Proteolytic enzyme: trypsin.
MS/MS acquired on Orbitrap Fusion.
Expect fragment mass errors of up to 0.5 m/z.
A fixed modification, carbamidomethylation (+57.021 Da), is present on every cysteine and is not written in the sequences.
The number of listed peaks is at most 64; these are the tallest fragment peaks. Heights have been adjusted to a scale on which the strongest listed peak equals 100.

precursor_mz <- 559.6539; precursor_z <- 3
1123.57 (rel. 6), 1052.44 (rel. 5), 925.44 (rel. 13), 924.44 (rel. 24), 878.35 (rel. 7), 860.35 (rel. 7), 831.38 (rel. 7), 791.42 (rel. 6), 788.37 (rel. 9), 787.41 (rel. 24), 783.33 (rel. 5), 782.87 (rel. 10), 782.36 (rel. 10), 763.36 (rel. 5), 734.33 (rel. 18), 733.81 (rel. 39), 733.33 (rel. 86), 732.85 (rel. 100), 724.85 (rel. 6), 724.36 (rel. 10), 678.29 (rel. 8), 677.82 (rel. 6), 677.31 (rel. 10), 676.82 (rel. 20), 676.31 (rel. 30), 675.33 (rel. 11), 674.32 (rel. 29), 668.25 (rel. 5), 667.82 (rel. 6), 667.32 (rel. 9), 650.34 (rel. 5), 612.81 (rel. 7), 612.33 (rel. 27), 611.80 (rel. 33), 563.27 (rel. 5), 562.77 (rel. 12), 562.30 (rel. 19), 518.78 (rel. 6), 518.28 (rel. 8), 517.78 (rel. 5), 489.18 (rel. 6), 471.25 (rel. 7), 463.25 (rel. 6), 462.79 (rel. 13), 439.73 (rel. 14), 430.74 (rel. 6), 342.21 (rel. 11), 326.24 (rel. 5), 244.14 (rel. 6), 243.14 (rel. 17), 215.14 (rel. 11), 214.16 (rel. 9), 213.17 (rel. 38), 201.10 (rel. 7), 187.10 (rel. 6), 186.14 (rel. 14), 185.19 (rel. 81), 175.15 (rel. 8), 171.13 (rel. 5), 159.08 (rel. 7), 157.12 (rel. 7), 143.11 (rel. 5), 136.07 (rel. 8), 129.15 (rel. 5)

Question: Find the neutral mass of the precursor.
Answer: 1675.940 Da. Working: subtract the proton mass 1.00728 from the m/z, then multiply by 3.

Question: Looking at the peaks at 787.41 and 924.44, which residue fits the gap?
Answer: It works out to 137.03, which fits histidine (H) (residue mass 137.06).

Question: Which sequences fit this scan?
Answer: LVLEVAQHLGQNTVR (99%)

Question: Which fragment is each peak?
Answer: y1-H2O (157.12), y1 (175.15), a2 (185.19), b2 (213.17), b3 (326.24), y8++ (462.79), y4-H2O (471.25), y9-H2O++ (517.78), y10++ (562.30), y11++ (611.80), y12-H2O++ (667.32), y6 (674.32), y6 iso1 (675.33), y12++ (676.31), y13-NH3++ or y13-H2O++ (724.36), y13++ (732.85), y14++ (782.87), y7 (787.41), y7 iso1 (788.37), y8 (924.44), y8 iso1 (925.44), y9 (1052.44), y10 (1123.57)

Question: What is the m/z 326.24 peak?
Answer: The peak at m/z 326.24 belongs to b3, i.e. the first 3 residues (LVL), charge 1+.

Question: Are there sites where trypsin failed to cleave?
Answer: The peptide contains none.

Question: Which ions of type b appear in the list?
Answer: b2 and b3.